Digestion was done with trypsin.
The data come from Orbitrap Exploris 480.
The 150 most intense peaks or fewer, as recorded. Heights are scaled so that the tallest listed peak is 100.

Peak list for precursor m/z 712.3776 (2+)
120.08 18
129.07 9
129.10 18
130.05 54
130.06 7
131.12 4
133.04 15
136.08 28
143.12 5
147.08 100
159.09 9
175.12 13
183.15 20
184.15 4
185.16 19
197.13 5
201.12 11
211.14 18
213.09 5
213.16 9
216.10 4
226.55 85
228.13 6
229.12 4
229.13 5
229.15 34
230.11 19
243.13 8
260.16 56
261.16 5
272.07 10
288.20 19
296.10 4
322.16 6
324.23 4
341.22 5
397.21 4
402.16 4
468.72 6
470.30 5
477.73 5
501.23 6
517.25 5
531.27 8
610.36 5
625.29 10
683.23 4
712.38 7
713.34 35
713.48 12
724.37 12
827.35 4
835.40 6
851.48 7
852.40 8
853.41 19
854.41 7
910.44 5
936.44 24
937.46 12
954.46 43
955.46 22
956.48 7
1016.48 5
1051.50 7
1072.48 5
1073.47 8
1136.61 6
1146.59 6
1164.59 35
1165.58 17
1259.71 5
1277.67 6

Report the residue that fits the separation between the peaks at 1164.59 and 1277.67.
It works out to 113.08, which fits leucine or isoleucine (L/I) (residue mass 113.08).

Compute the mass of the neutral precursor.
1422.741 Da, which is the difference m/z − 1.00728 multiplied by 2.

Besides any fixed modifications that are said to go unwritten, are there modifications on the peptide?
No reportable modification.

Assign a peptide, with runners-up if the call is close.
KGFYEVETPILQ
Certainty: confident, 99%
Not ruled out: none in contention

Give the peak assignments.
147.08: y1
260.16: y2
130.05: y1-NH3
954.46: b8
1164.59: b10
136.08: Imm-Y
936.44: b8-H2O
955.46: b8 13C
183.15: int PI-CO
853.41: b7
211.14: int PI
120.08: Imm-F
1165.58: b10 13C
724.37: b6
201.12: int EV-CO
625.29: b5
129.07: y1-H2O
243.13: y2-NH3
854.41: b7 13C
1051.50: b9
835.40: b7-H2O
468.72: b8-H2O^2
1277.67: b11
1146.59: b10-H2O
470.30: y4
517.25: b9-H2O^2
261.16: y2 13C
477.73: b8^2
229.12: int EV

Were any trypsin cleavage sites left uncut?
The chain stayed uncut after K1, which makes 1.